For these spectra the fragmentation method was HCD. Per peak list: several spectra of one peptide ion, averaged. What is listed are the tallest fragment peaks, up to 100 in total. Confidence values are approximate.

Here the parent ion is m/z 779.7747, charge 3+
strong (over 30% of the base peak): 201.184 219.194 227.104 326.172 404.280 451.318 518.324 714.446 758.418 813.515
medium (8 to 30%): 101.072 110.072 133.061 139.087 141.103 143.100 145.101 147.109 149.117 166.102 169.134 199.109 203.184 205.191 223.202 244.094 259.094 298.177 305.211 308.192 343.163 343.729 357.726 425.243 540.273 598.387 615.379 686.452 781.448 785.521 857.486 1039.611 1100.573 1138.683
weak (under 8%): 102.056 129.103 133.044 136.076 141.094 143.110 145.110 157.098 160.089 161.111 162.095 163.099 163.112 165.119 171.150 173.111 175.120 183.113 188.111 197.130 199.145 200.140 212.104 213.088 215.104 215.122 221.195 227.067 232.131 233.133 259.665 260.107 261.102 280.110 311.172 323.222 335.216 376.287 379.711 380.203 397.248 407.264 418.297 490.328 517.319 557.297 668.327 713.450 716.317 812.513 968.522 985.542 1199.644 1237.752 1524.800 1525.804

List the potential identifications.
{"(+304.21)-VNPVVPEVVN(+0.98)QVC(+57.02)FK(+304.21)": "99%"}

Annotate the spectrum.
451.318 = y1, 598.387 = y2, 758.418 = y3, 379.711 = y3^2, 857.486 = y4, 985.542 = y5, 1100.573 = y6, 1199.644 = y7, 1524.800 = y10, 404.280 = b1, 518.324 = b2, 615.379 = b3, 714.446 = b4, 813.515 = b5, 1039.611 = b7, 1138.683 = b8, 1237.752 = b9, 968.522 = y5-NH3, 376.287 = a1, 490.328 = a2, 686.452 = a4, 785.521 = a5, 311.172 = int(NPV), 326.172 = int(VPE), 343.163 = int(VN(+0.98)Q), 425.243 = int(VVPE), 540.273 = int(PEVVN(+0.98)), 668.327 = int(PEVVN(+0.98)Q), 101.072 = immonium Q, 102.056 = immonium E, 133.044 = immonium C(cam), 305.211 = cleaved tag, 1525.804 = y10 isotope

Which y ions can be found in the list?
y1, y2, y3, y4, y5, y6, y7 and y10.

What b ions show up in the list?
b1, b2, b3, b4, b5, b7, b8 and b9.

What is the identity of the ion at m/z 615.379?
The ion observed at m/z 615.379 is b3. It represents the first 3 residues (VNP), charge 1+.